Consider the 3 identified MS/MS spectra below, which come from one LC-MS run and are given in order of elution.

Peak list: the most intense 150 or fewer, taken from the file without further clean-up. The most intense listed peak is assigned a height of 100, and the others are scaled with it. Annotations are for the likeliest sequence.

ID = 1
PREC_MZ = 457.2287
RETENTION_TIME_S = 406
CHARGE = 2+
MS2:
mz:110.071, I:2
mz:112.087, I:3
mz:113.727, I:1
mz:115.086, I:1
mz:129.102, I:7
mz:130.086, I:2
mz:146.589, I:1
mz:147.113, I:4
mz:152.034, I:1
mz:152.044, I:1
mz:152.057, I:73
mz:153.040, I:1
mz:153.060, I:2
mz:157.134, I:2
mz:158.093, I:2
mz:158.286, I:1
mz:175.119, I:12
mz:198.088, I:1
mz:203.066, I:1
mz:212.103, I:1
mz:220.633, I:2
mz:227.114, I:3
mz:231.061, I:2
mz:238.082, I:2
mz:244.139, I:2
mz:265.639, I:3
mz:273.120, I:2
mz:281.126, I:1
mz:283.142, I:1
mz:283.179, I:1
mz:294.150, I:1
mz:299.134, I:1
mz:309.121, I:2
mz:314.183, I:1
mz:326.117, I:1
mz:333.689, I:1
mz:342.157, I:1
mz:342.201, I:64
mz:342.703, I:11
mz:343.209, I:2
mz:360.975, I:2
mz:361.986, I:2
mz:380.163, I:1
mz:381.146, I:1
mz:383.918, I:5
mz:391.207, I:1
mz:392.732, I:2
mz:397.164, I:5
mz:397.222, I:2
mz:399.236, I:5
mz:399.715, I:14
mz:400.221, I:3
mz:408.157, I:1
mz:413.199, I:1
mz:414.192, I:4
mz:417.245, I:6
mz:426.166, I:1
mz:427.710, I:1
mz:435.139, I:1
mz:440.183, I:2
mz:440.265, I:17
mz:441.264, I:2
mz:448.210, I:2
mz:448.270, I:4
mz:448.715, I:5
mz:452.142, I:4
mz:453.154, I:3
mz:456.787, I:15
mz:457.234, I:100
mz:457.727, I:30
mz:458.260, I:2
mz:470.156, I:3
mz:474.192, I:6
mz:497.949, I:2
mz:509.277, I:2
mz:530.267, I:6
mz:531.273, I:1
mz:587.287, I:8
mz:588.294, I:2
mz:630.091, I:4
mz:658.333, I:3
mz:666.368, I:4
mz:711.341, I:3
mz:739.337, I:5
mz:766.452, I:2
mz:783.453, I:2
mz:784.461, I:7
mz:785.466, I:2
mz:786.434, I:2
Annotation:
| m/z | ion |
|---|---|
| 175.119 | y1 +R |
| 343.209 | y3 +PA |
| 440.265 | y4 +P |
| 220.633 | y4^2+ |
| 342.201 | y6^2+ +SR |
| 399.715 | y7^2+ +D |
| 231.061 | b2 +DD |
| 474.192 | b4 +SR |
| 739.337 | b7 +PPA |
| 158.093 | y1-17 |
| 666.368 | y6-17 |
| 333.689 | y6-17^2+ |
| 203.066 | a2 |
| 711.341 | a7 |
| 448.715 | parent-17^2+ |
| 112.087 | R-17 immonium |
| 342.703 | y6^2+ 13C |
Hits: {"DDSRPPAR": 0.95}

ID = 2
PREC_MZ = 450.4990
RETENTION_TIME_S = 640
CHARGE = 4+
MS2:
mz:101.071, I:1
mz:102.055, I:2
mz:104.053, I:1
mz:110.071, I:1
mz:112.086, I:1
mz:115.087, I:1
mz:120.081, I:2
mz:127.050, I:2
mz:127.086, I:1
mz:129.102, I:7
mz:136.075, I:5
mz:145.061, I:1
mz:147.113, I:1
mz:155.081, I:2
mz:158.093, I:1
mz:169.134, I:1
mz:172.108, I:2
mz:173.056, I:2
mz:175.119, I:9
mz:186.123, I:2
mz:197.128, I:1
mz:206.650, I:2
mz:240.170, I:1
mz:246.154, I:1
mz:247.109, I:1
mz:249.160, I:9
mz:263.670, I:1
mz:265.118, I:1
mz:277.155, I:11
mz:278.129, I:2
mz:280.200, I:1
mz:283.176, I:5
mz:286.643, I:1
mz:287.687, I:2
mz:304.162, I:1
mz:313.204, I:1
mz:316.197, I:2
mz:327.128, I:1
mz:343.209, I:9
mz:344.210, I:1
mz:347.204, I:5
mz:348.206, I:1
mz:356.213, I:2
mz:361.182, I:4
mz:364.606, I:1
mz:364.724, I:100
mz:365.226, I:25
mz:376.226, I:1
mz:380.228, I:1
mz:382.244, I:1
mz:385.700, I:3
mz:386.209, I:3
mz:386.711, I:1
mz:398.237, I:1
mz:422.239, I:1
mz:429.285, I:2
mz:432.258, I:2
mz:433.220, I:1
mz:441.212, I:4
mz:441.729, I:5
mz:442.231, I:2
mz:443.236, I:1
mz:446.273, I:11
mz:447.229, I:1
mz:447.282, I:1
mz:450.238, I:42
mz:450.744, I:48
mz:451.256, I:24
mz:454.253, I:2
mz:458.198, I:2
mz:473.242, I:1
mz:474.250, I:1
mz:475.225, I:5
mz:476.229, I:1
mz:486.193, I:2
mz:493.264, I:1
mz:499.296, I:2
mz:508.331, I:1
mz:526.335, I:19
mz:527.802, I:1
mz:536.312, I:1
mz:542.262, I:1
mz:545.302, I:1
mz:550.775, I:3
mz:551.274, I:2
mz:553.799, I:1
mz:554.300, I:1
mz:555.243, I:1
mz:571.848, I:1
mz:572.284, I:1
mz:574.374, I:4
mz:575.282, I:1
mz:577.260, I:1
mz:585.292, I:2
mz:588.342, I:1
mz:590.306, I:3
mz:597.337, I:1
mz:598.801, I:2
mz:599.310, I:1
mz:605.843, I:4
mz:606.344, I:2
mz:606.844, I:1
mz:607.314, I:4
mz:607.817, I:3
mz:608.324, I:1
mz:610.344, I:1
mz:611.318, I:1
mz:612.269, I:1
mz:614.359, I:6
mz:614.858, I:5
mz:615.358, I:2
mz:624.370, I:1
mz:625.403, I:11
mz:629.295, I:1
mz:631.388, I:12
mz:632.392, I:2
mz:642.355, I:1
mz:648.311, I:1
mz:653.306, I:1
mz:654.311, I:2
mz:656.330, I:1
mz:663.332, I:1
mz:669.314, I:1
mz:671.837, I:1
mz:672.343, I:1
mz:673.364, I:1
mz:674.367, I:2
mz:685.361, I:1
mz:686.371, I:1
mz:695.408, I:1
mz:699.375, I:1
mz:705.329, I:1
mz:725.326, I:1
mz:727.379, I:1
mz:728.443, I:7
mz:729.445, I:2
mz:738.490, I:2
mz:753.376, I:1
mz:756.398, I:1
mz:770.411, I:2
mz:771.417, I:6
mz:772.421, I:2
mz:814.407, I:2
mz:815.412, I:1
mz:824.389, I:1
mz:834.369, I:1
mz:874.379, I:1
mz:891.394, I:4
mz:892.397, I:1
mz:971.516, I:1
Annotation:
| m/z | ion |
|---|---|
| 175.119 | y1 +R |
| 304.162 | y2 +E |
| 361.182 | y3 +G |
| 475.225 | y4 +N |
| 572.284 | y5 +P |
| 286.643 | y5^2+ |
| 629.295 | y6 +G |
| 493.264 | y9^2+ +RTV |
| 550.775 | y10^2+ +D |
| 607.314 | y11^2+ +L |
| 671.837 | y12^2+ +E |
| 129.102 | b2^2+ +KK |
| 536.312 | b9^2+ |
| 614.359 | b11^2+ +VG |
| 158.093 | y1-17 |
| 458.198 | y4-17 |
| 278.129 | y5-17^2+ |
| 612.269 | y6-17 |
| 542.262 | y10-17^2+ |
| 598.801 | y11-17^2+ |
| 663.332 | y12-17^2+ |
| 240.170 | b2-17 |
| 527.802 | b9-17^2+ |
| 605.843 | b11-17^2+ |
| 102.055 | E immonium |
| 112.086 | R-17 immonium |
| 476.229 | y4 13C |
| 551.274 | y10^2+ 13C |
| 606.344 | b11-17^2+ 13C |
| 606.844 | b11-17^2+ 13C2 |
| 607.817 | y11^2+ 13C |
| 608.324 | y11^2+ 13C2 |
| 614.858 | b11^2+ 13C |
| 615.358 | b11^2+ 13C2 |
| 672.343 | y12^2+ 13C |
Hits: {"KKSIELDRTVGPNGER": 0.99}
Probably co-isolated: YLVPPGKK/2 at m/z 451.28, with y1 147.113, b2 277.155, b3 376.226, y5 526.335, y6 625.403, y7 738.490

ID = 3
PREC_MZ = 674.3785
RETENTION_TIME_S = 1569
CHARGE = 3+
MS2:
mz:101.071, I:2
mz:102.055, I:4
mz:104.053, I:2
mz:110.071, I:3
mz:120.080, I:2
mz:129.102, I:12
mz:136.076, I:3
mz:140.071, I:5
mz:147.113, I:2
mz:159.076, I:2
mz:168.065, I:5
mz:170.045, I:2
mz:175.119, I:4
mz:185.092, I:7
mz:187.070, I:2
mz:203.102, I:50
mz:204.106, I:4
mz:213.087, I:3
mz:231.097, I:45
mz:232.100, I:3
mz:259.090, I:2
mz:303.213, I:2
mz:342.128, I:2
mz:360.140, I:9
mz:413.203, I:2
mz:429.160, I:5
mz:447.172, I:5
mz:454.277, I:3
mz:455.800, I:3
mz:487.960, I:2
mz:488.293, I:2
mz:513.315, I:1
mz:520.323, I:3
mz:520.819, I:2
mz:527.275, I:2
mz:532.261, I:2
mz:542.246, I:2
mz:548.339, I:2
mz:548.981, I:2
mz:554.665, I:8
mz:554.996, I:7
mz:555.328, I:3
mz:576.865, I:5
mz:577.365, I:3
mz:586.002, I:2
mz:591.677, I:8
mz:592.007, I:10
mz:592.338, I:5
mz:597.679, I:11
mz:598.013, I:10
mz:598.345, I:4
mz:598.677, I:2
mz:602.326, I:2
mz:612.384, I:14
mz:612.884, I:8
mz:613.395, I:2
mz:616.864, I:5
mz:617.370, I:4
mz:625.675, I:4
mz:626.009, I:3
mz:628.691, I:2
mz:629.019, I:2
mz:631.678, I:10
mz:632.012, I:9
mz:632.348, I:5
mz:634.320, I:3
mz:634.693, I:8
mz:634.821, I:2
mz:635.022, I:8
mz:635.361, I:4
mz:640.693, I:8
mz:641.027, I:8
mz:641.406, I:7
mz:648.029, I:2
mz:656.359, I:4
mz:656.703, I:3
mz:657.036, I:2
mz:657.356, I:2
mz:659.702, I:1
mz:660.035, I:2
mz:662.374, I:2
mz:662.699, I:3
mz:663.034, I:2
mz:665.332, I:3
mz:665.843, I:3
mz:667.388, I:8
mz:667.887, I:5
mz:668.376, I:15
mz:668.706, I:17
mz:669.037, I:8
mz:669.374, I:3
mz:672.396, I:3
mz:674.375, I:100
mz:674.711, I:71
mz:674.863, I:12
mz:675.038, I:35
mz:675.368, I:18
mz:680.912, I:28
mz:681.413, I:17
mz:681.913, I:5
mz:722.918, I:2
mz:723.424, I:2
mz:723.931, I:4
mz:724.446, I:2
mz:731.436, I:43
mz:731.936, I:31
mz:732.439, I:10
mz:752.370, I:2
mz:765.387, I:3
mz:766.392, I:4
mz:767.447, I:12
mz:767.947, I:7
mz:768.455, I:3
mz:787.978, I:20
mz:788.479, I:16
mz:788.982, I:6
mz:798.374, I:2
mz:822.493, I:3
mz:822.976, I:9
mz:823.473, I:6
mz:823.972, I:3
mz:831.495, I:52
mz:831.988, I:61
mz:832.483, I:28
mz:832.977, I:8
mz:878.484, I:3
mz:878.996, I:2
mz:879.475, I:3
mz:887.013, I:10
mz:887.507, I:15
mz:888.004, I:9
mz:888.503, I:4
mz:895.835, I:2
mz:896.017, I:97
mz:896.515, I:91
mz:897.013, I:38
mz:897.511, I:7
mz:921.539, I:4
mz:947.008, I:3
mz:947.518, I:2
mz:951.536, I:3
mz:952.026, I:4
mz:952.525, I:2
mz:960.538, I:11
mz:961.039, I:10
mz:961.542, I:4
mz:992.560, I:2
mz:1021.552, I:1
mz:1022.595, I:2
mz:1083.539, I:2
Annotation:
| m/z | ion |
|---|---|
| 147.113 | y1 +K |
| 303.213 | y2 +R |
| 641.406 | y5 +PQL |
| 455.800 | y7^2+ +RI |
| 520.323 | y8^2+ +E |
| 576.865 | y9^2+ +I |
| 612.384 | y10^2+ +A |
| 680.912 | y11^2+ +H |
| 731.436 | y12^2+ +T |
| 787.978 | y13^2+ +L |
| 831.495 | y14^2+ +S |
| 554.665 | y14^3+ |
| 896.017 | y15^2+ +E |
| 597.679 | y15^3+ |
| 960.538 | y16^2+ +E |
| 640.693 | y16^3+ |
| 231.097 | b2 +TE |
| 360.140 | b3 +E |
| 447.172 | b4 +S |
| 634.320 | b11^2+ |
| 129.102 | y1-18 |
| 672.396 | y11-17^2+ |
| 722.918 | y12-17^2+ |
| 822.493 | y14-18^2+ |
| 822.976 | y14-17^2+ |
| 887.013 | y15-18^2+ |
| 887.507 | y15-17^2+ |
| 951.536 | y16-18^2+ |
| 213.087 | b2-18 |
| 342.128 | b3-18 |
| 429.160 | b4-18 |
| 542.246 | b5-18 |
| 203.102 | a2 |
| 668.376 | parent-18^3+ |
| 674.375 | parent^3+ |
| 259.090 | internal EE |
| 101.071 | Q immonium |
| 102.055 | E immonium |
| 110.071 | H immonium |
| 204.106 | a2 13C |
| 232.100 | b2 13C |
| 520.819 | y8^2+ 13C |
| 554.996 | y14^3+ 13C |
| 555.328 | y14^3+ 13C2 |
| 577.365 | y9^2+ 13C |
| 598.013 | y15^3+ 13C |
| 598.345 | y15^3+ 13C2 |
| 598.677 | y15^3+ 13C3 |
| 612.884 | y10^2+ 13C |
| 634.821 | b11^2+ 13C |
| 641.027 | y16^3+ 13C |
| 668.706 | parent-18^3+ 13C |
| 669.037 | parent-18^3+ 13C2 |
| 669.374 | parent-18^3+ 13C3 |
| 674.711 | parent^3+ 13C |
| 681.413 | y11^2+ 13C |
| 681.913 | y11^2+ 13C2 |
| 723.424 | y12-17^2+ 13C |
| 731.936 | y12^2+ 13C |
| 732.439 | y12^2+ 13C2 |
| 788.479 | y13^2+ 13C |
| 788.982 | y13^2+ 13C2 |
| 823.473 | y14-17^2+ 13C |
| 823.972 | y14-17^2+ 13C2 |
| 888.004 | y15-17^2+ 13C |
| 888.503 | y15-17^2+ 13C2 |
| 896.515 | y15^2+ 13C |
| 897.013 | y15^2+ 13C2 |
| 897.511 | y15^2+ 13C3 |
| 961.039 | y16^2+ 13C |
| 961.542 | y16^2+ 13C2 |
Hits: {"TEESLTHAIERIPQLRK": 0.99}

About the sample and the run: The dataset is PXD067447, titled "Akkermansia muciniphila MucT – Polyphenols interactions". Source species: Akkermansia muciniphila ATCC BAA-835. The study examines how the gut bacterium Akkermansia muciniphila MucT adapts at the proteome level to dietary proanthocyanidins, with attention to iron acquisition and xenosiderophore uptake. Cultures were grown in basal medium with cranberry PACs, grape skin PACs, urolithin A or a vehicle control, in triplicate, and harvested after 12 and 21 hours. Sample details: strain: MucT (ATCC BAA-835); material: cells; medium: basal medium; treatment: vehicle control; time: 21 h. Enzyme: trypsin. Spectra from Orbitrap Exploris 480, fragmentation method HCD.